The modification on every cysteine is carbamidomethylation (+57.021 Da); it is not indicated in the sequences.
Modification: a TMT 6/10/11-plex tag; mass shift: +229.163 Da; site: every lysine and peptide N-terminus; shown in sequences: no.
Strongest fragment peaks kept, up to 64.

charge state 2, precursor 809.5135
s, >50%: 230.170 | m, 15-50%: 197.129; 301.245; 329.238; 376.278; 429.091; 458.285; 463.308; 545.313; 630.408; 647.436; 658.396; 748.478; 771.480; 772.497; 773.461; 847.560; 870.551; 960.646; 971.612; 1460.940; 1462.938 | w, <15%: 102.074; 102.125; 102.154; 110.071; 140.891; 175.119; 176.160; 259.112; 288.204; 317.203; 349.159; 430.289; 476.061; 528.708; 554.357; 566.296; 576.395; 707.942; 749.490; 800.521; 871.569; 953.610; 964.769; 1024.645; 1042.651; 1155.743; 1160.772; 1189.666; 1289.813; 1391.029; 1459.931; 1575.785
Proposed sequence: VESLLVTAISK
Chance of being right: 99%
Alternative assignments: n/a
Molecular formula: C68[13C]8H134N14[15N]2O21
Mass error: +0.4 ppm
Cleavages seen: 10 of 10
Source protein: RNA helicase (Dhx15, D3ZD97)
Organism: Rattus norvegicus
Peak annotations: 230.170 -> tag ion, 771.480 -> b5, 748.478 -> y5, 870.551 -> b6, 329.238 -> b1, 463.308 -> y2, 658.396 -> b4, 545.313 -> b3, 847.560 -> y6, 960.646 -> y7, 301.245 -> a1, 647.436 -> y4, 376.278 -> y1, 458.285 -> b2, 630.408 -> y4-NH3, 971.612 -> b7, 576.395 -> y3, 430.289 -> a2, 1155.743 -> b9, 1024.645 -> b8-H2O, 800.521 -> parent-H2O(2+), 1289.813 -> y10, 1042.651 -> b8, 953.610 -> b7-H2O, 1160.772 -> y9

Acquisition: Sample source (organism): Rattus norvegicus. Cleaved with trypsin. Analysis was carried out on LTQ Orbitrap Elite.